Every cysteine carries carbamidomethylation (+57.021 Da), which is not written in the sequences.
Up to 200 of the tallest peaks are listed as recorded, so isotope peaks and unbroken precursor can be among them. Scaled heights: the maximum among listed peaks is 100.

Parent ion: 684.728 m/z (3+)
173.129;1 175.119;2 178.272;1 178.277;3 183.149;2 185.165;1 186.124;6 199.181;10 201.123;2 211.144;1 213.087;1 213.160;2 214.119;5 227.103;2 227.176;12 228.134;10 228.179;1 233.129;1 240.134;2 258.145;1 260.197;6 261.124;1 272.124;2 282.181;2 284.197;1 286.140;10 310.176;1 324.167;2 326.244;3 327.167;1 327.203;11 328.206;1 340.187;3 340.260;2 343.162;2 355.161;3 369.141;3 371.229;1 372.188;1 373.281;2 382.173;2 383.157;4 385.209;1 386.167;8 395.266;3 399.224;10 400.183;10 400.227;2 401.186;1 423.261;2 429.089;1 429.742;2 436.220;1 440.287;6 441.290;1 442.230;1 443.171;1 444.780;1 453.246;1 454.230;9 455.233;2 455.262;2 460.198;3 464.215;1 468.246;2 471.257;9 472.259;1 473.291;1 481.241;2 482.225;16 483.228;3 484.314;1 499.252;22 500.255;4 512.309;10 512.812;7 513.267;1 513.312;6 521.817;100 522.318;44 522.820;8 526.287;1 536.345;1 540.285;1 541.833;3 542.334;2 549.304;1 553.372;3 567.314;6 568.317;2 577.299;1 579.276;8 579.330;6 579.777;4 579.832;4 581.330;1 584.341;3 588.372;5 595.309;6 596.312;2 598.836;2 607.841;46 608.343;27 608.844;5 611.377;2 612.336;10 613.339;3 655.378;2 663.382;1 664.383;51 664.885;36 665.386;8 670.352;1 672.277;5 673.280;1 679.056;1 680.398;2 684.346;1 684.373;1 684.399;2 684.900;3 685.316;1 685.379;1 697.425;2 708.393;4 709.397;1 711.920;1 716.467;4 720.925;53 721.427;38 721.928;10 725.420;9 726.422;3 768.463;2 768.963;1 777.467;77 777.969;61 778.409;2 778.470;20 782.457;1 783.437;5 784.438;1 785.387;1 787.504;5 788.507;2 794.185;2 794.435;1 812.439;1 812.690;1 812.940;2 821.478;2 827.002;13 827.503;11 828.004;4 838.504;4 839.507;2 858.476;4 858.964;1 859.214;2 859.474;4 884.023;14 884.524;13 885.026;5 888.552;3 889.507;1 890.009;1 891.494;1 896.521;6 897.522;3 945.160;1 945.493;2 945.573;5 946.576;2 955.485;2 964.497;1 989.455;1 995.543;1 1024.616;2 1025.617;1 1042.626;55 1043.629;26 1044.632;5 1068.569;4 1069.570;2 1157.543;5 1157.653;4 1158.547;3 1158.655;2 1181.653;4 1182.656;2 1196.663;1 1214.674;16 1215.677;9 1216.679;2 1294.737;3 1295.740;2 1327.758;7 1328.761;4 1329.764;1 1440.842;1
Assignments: y(2) +LK 260.197 | y(3) +I 373.281 | y(5) +SQ 588.372 | y(6) +K 716.467 | y(7) +A 787.504 | y(8) +T 888.552 | y(8)²⁺ 444.780 | y(9) +G 945.573 | y(9)²⁺ 473.291 | y(10) +P 1042.626 | y(10)²⁺ 521.817 | y(11) +D 1157.653 | y(11)²⁺ 579.330 | y(12) +G 1214.674 | y(12)²⁺ 607.841 | y(13) +L 1327.758 | y(13)²⁺ 664.383 | y(14) +L 1440.842 | y(14)²⁺ 720.925 | y(15)²⁺ +L 777.467 | y(16)²⁺ +V 827.002 | y(17)²⁺ +N 884.023 | b(3) +GDI 286.140 | b(4) +N 400.183 | b(5) +V 499.252 | b(6) +L 612.336 | b(7) +L 725.420 | b(8) +L 838.504 | y(4)-NH3 484.314 | y(10)-H2O 1024.616 | y(12)-H2O 1196.663 | y(12)-H2O²⁺ 598.836 | y(13)-H2O²⁺ 655.378 | y(14)-H2O²⁺ 711.920 | y(15)-H2O²⁺ 768.463 | b(4)-H2O 382.173 | b(4)-NH3 383.157 | b(5)-H2O 481.241 | b(5)-NH3 482.225 | b(6)-NH3 595.309 | b(7)-NH3 708.393 | b(8)-NH3 821.478 | a(3) 258.145 | a(4) 372.188 | a(5) 471.257 | a(6) 584.341 | a(7) 697.425 | prec-NH3³⁺ 679.056 | internal-VL-CO 185.165 | internal-NV-CO 186.124 | internal-LL-CO 199.181 | internal-DP 213.087 | internal-VL 213.160 | internal-NV 214.119 | internal-LL 227.176 | internal-IN 228.134 | internal-LLG 284.197 | internal-VLL 326.244 | internal-PGTA 327.167 | internal-INV 327.203 | internal-LLL 340.260 | internal-DIN 343.162 | internal-LLGD 399.224 | internal-INVL 440.287 | internal-DINV 442.230 | internal-PGTAK 455.262 | internal-LL 13C 228.179 | internal-INV 13C 328.206 | internal-LLGD 13C 400.227 | b(4) 13C 401.186 | internal-INVL 13C 441.290 | a(5) 13C 472.259 | b(5)-NH3 13C 483.228 | b(5) 13C 500.255 | y(10)²⁺ 13C 522.318 | y(10)²⁺ 13C2 522.820 | y(11)²⁺ 13C 579.832 | b(6)-NH3 13C 596.312 | y(12)²⁺ 13C 608.343 | y(12)²⁺ 13C2 608.844 | b(6) 13C 613.339 | y(13)²⁺ 13C 664.885 | y(13)²⁺ 13C2 665.386 | b(7)-NH3 13C 709.397 | y(14)²⁺ 13C 721.427 | y(14)²⁺ 13C2 721.928 | b(7) 13C 726.422 | y(15)-H2O²⁺ 13C 768.963 | y(15)²⁺ 13C 777.969 | y(15)²⁺ 13C2 778.470 | y(7) 13C 788.507 | y(16)²⁺ 13C 827.503 | y(16)²⁺ 13C2 828.004 | b(8) 13C 839.507 | y(17)²⁺ 13C 884.524 | y(17)²⁺ 13C2 885.026 | y(9) 13C 946.576 | y(10)-H2O 13C 1025.617 | y(10) 13C 1043.629 | y(10) 13C2 1044.632 | y(11) 13C 1158.655 | y(12) 13C 1215.677 | y(12) 13C2 1216.679 | y(13) 13C 1328.761 | y(13) 13C2 1329.764
Likeliest peptide: GDINVLLLGDPGTAKSQILK (tentative); alternatively GDINVLLLGDPGTAKSQLLK (tentative)
Leucine and isoleucine cannot be told apart here.
Precursor neutral mass: 2051.162 Da

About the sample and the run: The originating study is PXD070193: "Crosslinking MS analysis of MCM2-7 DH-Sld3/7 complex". The origin of the sample is Saccharomyces cerevisiae. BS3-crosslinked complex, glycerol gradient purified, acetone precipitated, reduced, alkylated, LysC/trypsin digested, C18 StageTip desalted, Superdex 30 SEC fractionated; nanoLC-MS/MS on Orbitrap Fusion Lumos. Sample conditions: run type: fraction series; material: purified MCM2-7 double hexamer-Sld3/Sld7 protein complex; treatment: BS3 crosslinking; dose: 5 mM BS3; extract: tryptic peptides, size exclusion enriched crosslinked peptides; fraction: SEC fraction 7. Proteolysis: trypsin. Note that the instrument was Orbitrap Fusion Lumos.